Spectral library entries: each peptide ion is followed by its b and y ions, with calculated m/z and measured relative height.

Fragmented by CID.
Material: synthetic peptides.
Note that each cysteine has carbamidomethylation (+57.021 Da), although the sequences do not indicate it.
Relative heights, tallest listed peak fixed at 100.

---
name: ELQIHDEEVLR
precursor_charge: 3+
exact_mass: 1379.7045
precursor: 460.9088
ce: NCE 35
peakList:
  144.605: 1  # y2^2
  175.119: 3  # y1
  194.139: 2  # y3^2
  243.134: 1  # b2
  258.661: 2  # y4^2
  288.203: 16  # y2
  311.171: 1  # b5^2
  323.182: 1  # y5^2
  368.685: 1  # b6^2
  380.695: 27  # y6^2
  387.271: 21  # y3
  433.206: 1  # b7^2
  484.277: 1  # b4
  497.727: 4  # b8^2
  505.767: 100  # y8^2
  516.314: 13  # y4
  547.262: 1  # b9^2
  569.796: 13  # y9^2
  621.336: 1  # b5
  626.338: 1  # y10^2
  645.357: 1  # y5
  736.362: 1  # b6
  760.384: 1  # y6
  865.405: 1  # b7
  897.442: 1  # y7
  994.448: 1  # b8
  1093.516: 1  # b9
  1138.585: 1  # y9

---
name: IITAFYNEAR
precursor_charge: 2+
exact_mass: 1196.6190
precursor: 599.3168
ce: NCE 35
peakList:
  175.119: 1  # y1
  227.175: 19  # b2
  246.156: 4  # y2
  326.656: 1  # y5^2
  328.223: 9  # b3
  375.199: 3  # y3
  399.260: 6  # b4
  400.190: 3  # y6^2
  435.709: 1  # y7^2
  486.233: 27  # y8^2
  489.242: 15  # y4
  542.775: 5  # y9^2
  546.329: 15  # b5
  652.305: 38  # y5
  709.392: 7  # b6
  799.373: 47  # y6
  823.435: 1  # b7
  870.410: 21  # y7
  952.477: 3  # b8
  971.458: 100  # y8
  1023.515: 2  # b9
  1084.542: 1  # y9

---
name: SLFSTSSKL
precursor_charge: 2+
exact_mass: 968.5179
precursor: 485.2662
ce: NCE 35
peakList:
  201.123: 36  # b2
  260.197: 3  # y2
  268.158: 1  # y5^2
  347.229: 5  # y3
  348.192: 18  # b3
  385.208: 25  # y7^2
  419.719: 35  # b8^2
  434.261: 12  # y4
  435.224: 7  # b4
  441.750: 2  # y8^2
  535.309: 9  # y5
  536.271: 8  # b5
  622.341: 32  # y6
  623.304: 13  # b6
  710.336: 4  # b7
  769.409: 100  # y7
  838.430: 41  # b8
  882.493: 1  # y8